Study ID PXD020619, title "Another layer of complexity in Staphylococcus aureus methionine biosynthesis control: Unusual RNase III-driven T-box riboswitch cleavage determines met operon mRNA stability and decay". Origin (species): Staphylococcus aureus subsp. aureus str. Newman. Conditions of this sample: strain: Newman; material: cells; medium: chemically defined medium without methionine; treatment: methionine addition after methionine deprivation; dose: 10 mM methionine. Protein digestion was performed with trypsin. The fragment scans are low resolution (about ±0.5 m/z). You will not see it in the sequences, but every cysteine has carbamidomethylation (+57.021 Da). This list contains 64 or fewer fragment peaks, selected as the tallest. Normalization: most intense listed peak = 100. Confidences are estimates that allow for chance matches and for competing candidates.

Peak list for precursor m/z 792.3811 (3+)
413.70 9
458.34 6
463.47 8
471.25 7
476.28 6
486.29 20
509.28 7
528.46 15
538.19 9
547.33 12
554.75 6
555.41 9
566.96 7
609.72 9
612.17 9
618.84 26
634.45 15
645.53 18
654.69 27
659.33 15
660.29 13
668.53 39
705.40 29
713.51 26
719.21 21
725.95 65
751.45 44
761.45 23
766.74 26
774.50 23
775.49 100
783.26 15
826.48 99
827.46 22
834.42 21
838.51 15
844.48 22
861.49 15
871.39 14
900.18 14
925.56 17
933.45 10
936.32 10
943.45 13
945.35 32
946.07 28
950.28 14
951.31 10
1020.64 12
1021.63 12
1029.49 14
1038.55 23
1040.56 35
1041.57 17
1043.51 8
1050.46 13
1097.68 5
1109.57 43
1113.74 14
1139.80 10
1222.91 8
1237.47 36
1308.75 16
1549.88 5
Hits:
#1 NR(+10.01)GYDIEYSQVDVPDQPSFK(+8.01) (90%)
Precursor error: +0.8 ppm; Explained intensity: 42%; Bonds covered: 7 of 19; Protein match: ATP synthase gamma chain (atpG, A6QIU8); Species: Staphylococcus aureus; Residues the ladder does not order: N1-Y8, P14-Q16, P17-K20
Marked peaks:
413.70 9 ?
458.34 6 ?
463.47 8 y8++
471.25 7 ?
476.28 6 ?
486.29 20 y4
509.28 7 ?
528.46 15 ?
538.19 9 ?
547.33 12 ?
554.75 6 b9++
555.41 9 ?
566.96 7 ?
609.72 9 ?
612.17 9 ?
618.84 26 b10++
634.45 15 y11++
645.53 18 ?
654.69 27 ?
659.33 15 b11-H2O++
660.29 13 ?
668.53 39 b11++
705.40 29 ?
713.51 26 ?
719.21 21 ?
725.95 65 b12++
751.45 44 ?
761.45 23 ?
766.74 26 ?
774.50 23 ?
775.49 100 b13++
783.26 15 ?
826.48 99 y7
827.46 22 y7 iso1
834.42 21 ?
838.51 15 ?
844.48 22 ?
861.49 15 ?
871.39 14 ?
900.18 14 ?
925.56 17 y8
933.45 10 ?
936.32 10 ?
943.45 13 ?
945.35 32 b16++
946.07 28 ?
950.28 14 ?
951.31 10 ?
1020.64 12 ?
1021.63 12 b8
1029.49 14 ?
1038.55 23 ?
1040.56 35 y9
1041.57 17 y9 iso1
1043.51 8 ?
1050.46 13 ?
1097.68 5 ?
1109.57 43 ?
1113.74 14 ?
1139.80 10 y10
1222.91 8 ?
1237.47 36 ?
1308.75 16 ?
1549.88 5 b13